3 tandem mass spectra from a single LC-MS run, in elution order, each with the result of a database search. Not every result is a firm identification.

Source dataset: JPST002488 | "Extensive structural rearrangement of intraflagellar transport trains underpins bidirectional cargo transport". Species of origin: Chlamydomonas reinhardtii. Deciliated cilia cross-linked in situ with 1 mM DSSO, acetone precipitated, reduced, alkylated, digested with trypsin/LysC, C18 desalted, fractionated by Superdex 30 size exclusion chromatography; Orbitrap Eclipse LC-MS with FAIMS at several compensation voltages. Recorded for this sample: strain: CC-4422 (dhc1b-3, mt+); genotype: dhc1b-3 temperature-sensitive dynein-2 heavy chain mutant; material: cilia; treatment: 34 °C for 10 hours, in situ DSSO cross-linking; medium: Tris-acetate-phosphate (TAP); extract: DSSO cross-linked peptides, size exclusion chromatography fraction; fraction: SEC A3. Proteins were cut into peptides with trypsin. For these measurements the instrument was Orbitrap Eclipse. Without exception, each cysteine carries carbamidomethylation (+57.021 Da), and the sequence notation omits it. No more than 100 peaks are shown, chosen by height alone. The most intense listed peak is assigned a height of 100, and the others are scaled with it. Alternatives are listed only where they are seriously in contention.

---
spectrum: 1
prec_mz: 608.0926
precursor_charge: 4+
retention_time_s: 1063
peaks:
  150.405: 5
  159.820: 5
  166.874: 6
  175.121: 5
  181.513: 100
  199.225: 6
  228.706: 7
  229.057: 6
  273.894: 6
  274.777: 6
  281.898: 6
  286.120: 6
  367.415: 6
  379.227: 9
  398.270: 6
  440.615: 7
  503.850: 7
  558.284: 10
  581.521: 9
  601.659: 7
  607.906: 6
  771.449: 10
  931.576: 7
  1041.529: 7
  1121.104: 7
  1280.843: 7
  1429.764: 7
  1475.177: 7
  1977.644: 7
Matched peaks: nothing assigned
Candidate peptides: unknown

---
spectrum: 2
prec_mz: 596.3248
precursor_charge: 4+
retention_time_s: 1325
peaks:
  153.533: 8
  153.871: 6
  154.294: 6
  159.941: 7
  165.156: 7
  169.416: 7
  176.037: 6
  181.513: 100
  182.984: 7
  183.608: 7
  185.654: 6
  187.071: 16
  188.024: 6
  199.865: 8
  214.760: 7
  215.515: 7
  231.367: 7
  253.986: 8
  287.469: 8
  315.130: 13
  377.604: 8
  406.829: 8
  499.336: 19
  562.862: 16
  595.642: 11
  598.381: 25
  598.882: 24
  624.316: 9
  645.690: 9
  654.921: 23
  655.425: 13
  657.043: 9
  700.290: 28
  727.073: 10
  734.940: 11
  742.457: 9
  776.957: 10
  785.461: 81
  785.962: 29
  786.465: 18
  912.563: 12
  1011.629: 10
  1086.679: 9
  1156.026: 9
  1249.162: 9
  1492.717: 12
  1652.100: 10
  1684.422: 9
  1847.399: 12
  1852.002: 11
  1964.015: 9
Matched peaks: nothing assigned
Candidate peptides: no reliable match

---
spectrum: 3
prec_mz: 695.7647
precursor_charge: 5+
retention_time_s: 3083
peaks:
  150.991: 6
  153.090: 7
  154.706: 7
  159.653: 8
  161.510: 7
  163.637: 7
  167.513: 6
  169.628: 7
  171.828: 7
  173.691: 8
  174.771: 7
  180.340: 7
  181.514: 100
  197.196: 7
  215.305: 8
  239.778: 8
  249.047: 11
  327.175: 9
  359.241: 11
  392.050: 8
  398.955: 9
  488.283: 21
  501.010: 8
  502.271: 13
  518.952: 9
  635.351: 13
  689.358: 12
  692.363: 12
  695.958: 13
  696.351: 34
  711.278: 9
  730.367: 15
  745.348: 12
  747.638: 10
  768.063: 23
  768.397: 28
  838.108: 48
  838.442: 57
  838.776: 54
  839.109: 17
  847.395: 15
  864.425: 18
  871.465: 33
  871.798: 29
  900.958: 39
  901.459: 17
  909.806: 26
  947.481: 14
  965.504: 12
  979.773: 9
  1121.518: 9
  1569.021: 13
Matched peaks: nothing assigned
Candidate peptides: no peptide assigned